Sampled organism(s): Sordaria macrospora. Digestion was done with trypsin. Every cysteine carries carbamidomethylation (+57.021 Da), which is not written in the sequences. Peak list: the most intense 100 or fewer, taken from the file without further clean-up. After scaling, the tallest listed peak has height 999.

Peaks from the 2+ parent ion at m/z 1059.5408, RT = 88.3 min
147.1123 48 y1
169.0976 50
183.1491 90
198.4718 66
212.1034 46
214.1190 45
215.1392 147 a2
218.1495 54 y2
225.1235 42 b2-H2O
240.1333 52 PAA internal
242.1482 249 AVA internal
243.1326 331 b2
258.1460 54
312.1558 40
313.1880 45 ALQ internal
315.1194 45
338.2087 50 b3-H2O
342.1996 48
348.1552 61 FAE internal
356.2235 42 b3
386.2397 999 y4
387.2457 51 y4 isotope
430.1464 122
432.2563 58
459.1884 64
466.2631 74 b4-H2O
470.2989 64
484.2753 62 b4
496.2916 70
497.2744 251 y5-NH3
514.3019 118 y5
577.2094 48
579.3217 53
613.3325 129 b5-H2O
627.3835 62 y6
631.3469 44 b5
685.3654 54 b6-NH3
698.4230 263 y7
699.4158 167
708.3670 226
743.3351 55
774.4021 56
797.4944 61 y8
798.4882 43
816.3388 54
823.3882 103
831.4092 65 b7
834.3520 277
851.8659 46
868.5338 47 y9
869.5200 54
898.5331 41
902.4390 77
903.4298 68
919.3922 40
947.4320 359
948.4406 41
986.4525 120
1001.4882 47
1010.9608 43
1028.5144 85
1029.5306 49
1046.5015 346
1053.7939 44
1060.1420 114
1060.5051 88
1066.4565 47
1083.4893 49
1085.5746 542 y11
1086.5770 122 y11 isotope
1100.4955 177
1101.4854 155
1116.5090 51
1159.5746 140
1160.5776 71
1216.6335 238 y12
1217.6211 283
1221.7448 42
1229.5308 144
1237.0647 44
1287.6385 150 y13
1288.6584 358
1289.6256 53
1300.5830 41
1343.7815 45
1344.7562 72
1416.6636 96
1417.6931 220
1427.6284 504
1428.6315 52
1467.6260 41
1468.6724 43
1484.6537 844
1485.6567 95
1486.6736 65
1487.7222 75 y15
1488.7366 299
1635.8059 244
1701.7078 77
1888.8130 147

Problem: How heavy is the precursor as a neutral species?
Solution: 2117.067 Da = 2 × (m/z − 1.00728).

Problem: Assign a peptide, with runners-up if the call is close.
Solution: ELLQFAEAMGCAVALQPAAK (prob. 99%)

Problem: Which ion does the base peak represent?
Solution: At m/z 386.2397 the ion is y4, which denotes the last 4 residues (PAAK), charge 1+.

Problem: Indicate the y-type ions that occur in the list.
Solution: y1, y2, y4, y5, y6, y7, y8, y9, y11, y12, y13 and y15.

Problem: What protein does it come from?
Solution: Pyruvate decarboxylase (SMACR_03633, A0A8S9A2M8), residues 78 to 97.

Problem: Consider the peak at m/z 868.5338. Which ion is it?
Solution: m/z 868.5338 = y9; the last 9 residues (AVALQPAAK), charge 1+.